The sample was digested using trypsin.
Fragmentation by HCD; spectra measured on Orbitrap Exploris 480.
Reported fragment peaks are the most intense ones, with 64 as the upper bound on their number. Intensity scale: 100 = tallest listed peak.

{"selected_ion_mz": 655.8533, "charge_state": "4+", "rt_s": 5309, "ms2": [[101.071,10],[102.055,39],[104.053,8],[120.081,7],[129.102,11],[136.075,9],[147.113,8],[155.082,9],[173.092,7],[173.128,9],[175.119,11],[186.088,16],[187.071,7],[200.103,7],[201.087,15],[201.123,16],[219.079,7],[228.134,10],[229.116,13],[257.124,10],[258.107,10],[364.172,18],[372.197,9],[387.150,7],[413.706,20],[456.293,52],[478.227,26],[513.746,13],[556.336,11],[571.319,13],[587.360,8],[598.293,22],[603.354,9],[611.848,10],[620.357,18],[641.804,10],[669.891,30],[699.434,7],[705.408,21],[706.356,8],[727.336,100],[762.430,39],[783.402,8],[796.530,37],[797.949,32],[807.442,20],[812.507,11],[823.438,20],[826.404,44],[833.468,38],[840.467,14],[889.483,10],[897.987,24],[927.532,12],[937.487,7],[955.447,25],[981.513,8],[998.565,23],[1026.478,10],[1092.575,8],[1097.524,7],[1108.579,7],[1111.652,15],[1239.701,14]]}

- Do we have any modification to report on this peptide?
  Modifications to report: none.

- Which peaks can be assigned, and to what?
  {"y1": 175.119, "y4": 456.293, "y5": 571.319, "y8": 927.532, "y9": 998.565, "y10": 1111.652, "y11": 1239.701, "y11^2+": 620.357, "y12^2+": 669.891, "y13^2+": 705.408, "y14^2+": 762.430, "y15^2+": 797.949, "y16^2+": 833.468, "y17^2+": 897.987, "b3": 372.197, "b5": 598.293, "b6": 727.336, "b6^2+": 364.172, "b7": 826.404, "b7^2+": 413.706, "b8": 955.447, "b8^2+": 478.227, "b9": 1026.478, "b9^2+": 513.746, "b10": 1097.524, "b12^2+": 641.804, "y11-17^2+": 611.848, "y17-17^2+": 889.483, "int. EA-28": 173.092, "int. AN": 186.088, "int. AD": 187.071, "int. EA": 201.087, "int. EV-28": 201.123, "int. VQ": 228.134, "int. EV": 229.116, "int. AAN": 257.124, "imm(Q)": 101.071, "imm(E)": 102.055}

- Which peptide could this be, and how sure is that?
  #1 NRTPEEVEAANAVQLADLKDPIAR (very likely)

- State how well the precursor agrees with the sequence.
  Using the theoretical m/z of 655.8477, one obtains an error of +8.6 ppm.

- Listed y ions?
  y1, y4, y5, y8, y9, y10, y11, y12, y13, y14, y15, y16 and y17.